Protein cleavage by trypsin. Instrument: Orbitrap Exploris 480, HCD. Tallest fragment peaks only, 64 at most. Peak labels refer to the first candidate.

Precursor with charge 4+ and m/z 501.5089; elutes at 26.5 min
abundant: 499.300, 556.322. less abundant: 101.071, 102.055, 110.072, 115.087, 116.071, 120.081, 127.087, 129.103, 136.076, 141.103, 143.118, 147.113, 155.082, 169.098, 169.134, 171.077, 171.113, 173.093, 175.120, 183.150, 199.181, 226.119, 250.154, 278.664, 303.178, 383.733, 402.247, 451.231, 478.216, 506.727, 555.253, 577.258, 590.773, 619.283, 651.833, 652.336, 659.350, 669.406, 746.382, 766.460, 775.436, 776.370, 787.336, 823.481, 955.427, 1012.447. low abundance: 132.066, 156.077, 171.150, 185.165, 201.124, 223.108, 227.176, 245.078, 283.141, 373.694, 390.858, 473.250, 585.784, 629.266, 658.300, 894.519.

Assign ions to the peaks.
y1 +R 175.12
y3 +GA 303.18
y4 +V 402.25
y5 +P 499.30
y5++ 250.15
y6 +G 556.32
y6++ 278.66
y7 +I 669.41
y8 +P 766.46
y8++ 383.73
y9 +G 823.48
y10 +A 894.52
b6 629.27
b8 +TG 787.34
b10 +PA 955.43
b10++ 478.22
b11 +G 1012.45
b11++ 506.73
b12++ +P 555.25
b13++ +A 590.77
b14++ +G 619.28
int GP-CO 127.09
int PA-CO 141.10
int IG-CO 143.12
int GP 155.08
int PA 169.10
int IG 171.11
int GPA 226.12
int GPAG 283.14
int PAGPAG 451.23
imm. E 102.06

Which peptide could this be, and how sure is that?
NGDRGETGPAGPAGPIGPVGAR (confident, 99%)

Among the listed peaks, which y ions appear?
y1, y3, y4, y5, y6, y7, y8, y9 and y10.

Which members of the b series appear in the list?
b6, b8, b10, b11, b12, b13 and b14.

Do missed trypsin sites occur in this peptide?
1: after R4.